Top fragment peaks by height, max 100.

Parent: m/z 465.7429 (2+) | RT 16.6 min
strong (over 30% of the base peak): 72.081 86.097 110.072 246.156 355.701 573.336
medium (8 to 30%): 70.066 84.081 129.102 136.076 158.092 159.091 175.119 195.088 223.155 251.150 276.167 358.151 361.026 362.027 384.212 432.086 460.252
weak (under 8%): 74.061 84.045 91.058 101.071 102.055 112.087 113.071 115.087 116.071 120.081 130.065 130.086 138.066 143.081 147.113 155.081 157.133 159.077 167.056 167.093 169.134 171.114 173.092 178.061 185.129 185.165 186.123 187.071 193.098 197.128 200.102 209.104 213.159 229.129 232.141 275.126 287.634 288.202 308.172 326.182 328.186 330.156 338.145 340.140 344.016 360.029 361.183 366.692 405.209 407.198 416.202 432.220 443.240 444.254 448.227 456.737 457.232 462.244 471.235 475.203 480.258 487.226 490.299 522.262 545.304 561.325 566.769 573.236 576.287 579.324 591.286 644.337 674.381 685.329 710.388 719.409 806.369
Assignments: 175.119 y1, 246.156 y2, 361.183 y3, 460.252 y4, 573.336 y5, 710.388 y6, 355.701 y6++, 384.212 y7++, 358.151 b3, 471.235 b4, 685.329 b6, 158.092 y1-NH3, 229.129 y2-NH3, 340.140 b3-H2O, 193.098 a2, 330.156 a3, 443.240 a4, 456.737 parent-H2O++, 457.232 parent-NH3++, 159.077 internal-DA-CO, 167.093 internal-GH-CO, 185.165 internal-LV-CO, 187.071 internal-DA, 195.088 internal-GH, 213.159 internal-LV, 223.155 internal-HL-CO, 251.150 internal-HL, 308.172 internal-GHL, 328.186 internal-LVD, 72.081 V immonium, 86.097 L/I immonium, 110.072 H immonium, 112.087 R-NH3 immonium, 136.076 Y immonium
Candidate peptides:
1. YGHLVDAR (almost certain, 99%)
Modified residues: none
Mass error: -0.7 ppm
Explained intensity: 61%
Cleavages seen: 7 of 7
Source protein: Oxidoreductase (FRAAL0401, Q0RTM2)
Measured neutral mass: 929.471 Da
Order not fixed by the main ion series: none
Likely co-fragmented peptide: HAGLTVVGTASAGKK, charge 3, m/z 466.27; its peaks: 147.113 y1, 209.104 b2, 480.258 b5, 490.299 y5, 579.324 b6, 719.409 y8

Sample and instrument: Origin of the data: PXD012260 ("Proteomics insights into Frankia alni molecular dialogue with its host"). Taxonomy: Frankia alni ACN14a. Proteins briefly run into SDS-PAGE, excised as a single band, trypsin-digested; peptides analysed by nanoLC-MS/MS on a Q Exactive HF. Sample conditions: strain: ACN14a. Cleavage enzyme: trypsin.